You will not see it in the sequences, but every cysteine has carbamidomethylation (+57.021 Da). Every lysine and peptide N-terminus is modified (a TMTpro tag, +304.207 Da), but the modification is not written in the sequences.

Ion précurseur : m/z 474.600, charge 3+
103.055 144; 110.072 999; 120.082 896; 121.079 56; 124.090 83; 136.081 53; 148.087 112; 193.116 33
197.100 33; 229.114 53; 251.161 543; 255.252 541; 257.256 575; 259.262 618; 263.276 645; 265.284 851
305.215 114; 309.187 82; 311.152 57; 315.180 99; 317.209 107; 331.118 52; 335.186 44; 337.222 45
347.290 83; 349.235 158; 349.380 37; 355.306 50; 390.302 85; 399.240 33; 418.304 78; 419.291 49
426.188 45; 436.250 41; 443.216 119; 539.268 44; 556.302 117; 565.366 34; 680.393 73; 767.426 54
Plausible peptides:
  IFDSVIMHR (high, 99%)
Modified residues: only the fixed ones
Elemental formula: C58[13C]7H105N15[15N]2O16S
Backbone bonds with an ion: 5 of 8
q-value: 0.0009
Neutral mass: 1420.778 Da
Residues the ladder does not order: I1-F2, M7-R9
Fragment assignments: 443.216 is y3, 556.302 is y4, 565.366 is b2, 680.393 is b3, 767.426 is b4, 426.188 is y3-NH3, 390.302 is a1, 110.072 is immonium H, 120.082 is immonium F, 305.215 is cleaved tag

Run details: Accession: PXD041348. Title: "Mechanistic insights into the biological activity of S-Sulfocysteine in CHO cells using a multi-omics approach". Organism: Cricetulus griseus. Digest: trypsin. MS instrument: timsTOF Pro.